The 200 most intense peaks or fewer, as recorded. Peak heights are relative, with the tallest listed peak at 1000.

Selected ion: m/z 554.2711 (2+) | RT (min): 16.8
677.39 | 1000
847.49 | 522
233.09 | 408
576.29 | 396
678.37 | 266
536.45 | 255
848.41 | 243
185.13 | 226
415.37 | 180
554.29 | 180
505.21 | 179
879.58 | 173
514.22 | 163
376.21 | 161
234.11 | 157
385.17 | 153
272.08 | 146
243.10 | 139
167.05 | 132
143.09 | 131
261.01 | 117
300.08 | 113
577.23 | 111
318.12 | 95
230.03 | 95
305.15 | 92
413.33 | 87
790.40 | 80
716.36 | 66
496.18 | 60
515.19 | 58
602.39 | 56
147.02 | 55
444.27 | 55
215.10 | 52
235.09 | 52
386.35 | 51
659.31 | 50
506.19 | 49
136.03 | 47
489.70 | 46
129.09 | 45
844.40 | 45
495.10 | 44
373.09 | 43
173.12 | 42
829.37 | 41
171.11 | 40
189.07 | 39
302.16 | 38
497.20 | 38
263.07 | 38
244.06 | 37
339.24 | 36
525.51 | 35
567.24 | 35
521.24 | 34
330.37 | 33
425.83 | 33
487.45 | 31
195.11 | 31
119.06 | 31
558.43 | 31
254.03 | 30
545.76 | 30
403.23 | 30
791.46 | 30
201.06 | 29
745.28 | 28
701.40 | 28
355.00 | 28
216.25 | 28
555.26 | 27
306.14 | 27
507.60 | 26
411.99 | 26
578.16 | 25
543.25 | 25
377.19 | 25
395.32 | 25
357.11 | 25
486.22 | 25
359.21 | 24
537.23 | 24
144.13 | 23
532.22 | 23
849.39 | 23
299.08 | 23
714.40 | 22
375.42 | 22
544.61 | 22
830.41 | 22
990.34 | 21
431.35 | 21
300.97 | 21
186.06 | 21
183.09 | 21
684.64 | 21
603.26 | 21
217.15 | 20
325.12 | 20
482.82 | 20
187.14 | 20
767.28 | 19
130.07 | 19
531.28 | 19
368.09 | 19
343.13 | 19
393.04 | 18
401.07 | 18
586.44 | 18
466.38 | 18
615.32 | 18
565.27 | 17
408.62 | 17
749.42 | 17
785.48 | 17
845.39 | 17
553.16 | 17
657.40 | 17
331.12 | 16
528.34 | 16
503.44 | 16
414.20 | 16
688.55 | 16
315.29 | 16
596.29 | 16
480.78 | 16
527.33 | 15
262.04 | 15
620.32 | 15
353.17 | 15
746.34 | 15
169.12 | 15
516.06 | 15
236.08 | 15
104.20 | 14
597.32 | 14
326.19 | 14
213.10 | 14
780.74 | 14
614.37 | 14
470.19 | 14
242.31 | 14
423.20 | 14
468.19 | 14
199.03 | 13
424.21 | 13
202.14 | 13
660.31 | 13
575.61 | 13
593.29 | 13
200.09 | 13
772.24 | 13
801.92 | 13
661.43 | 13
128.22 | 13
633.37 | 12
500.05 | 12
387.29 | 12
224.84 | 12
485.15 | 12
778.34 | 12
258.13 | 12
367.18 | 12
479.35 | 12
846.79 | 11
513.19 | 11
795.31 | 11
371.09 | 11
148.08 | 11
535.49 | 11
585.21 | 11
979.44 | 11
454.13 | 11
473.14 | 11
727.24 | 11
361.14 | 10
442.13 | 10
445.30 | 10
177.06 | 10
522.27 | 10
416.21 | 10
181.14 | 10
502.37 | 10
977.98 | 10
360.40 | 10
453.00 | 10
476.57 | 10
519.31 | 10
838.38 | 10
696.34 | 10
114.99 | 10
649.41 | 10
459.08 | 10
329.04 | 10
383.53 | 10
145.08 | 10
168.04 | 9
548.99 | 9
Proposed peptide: EMGLTAEAASK
Confidence: secure, 99%
Calculated monoisotopic mass: 1106.5278 Da
Explained intensity: 50%
Protein match: Flavin reductase domain protein FMN-binding (Ccel_2225, B8I4R3)
Species: Ruminiclostridium cellulolyticum
Peaks accounted for: 147.02 -> y1; 234.11 -> y2; 305.15 -> y3; 376.21 -> y4; 505.21 -> y5; 576.29 -> y6; 677.39 -> y7; 790.40 -> y8; 847.49 -> y9; 261.01 -> b2; 318.12 -> b3; 532.22 -> b5; 129.09 -> y1-H2O; 359.21 -> y4-NH3; 659.31 -> y7-H2O; 415.37 -> y9-H2O²⁺; 243.10 -> b2-H2O; 300.08 -> b3-H2O; 514.22 -> b5-H2O; 714.40 -> b7-H2O; 233.09 -> a2; 403.23 -> a4; 377.19 -> y4 iso1; 506.19 -> y5 iso1; 515.19 -> b5-H2O iso1; 577.23 -> y6 iso1; 660.31 -> y7-H2O iso1; 678.37 -> y7 iso1; 791.46 -> y8 iso1; 848.41 -> y9 iso1

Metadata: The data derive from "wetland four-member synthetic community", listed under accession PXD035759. The protease used was trypsin. Spectra were acquired by HCD fragmentation; the instrument was LTQ Orbitrap Elite. Fragment tolerance: 0.5 m/z.